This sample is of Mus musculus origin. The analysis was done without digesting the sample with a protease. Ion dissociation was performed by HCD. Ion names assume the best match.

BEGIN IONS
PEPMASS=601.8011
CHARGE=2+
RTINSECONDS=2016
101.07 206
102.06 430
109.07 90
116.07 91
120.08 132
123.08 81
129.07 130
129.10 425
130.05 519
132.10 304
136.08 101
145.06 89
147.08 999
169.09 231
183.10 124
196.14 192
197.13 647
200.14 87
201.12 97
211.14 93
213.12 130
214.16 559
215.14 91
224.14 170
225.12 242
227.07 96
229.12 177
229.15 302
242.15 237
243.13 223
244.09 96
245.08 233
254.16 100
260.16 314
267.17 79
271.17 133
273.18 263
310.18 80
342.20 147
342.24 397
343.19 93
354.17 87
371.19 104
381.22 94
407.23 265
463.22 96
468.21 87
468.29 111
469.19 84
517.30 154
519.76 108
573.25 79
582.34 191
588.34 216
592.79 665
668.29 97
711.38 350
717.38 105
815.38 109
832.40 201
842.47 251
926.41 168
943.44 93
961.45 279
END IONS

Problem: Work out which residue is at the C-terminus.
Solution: The residue is glutamine (Q).

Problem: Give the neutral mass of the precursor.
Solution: Multiplying (m/z − 1.00728) by 2 gives a neutral mass of 1201.588 Da.

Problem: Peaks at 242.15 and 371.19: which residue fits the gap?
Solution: The gap comes to 129.04. The residue that fits is glutamate (E), residue mass 129.04.

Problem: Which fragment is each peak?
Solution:
y1 +Q 147.08
y2 +L 260.16
y4 +KE 517.30
y5 +A 588.34
y6 +E 717.38
y7 +D 832.40
y8 +E 961.45
b2 +QL 242.15
b3 +E 371.19
b8 943.44
y1-H2O 129.07
y1-NH3 130.05
y2-NH3 243.13
y7-NH3 815.38
b2-H2O 224.14
b2-NH3 225.12
b3-NH3 354.17
b4-H2O 468.21
b4-NH3 469.19
b6-H2O 668.29
b8-NH3 926.41
b8-H2O^2 463.22
b9-H2O^2 519.76
a1 101.07
a2 214.16
precursor-H2O^2 592.79
internal-AK 200.14
internal-ED-H2O 227.07
internal-ED 245.08
imm. E 102.06

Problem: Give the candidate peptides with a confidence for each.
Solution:
  QLEDEAKELQ (prob. 0.99)

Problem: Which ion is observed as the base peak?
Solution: m/z 147.08, ion y1, the last residue (Q), charge 1+.

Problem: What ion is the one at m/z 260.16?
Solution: The peak at m/z 260.16 comes from y2, that is, the last 2 residues (LQ), charge 1+.

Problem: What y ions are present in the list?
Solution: y1, y2, y4, y5, y6, y7 and y8.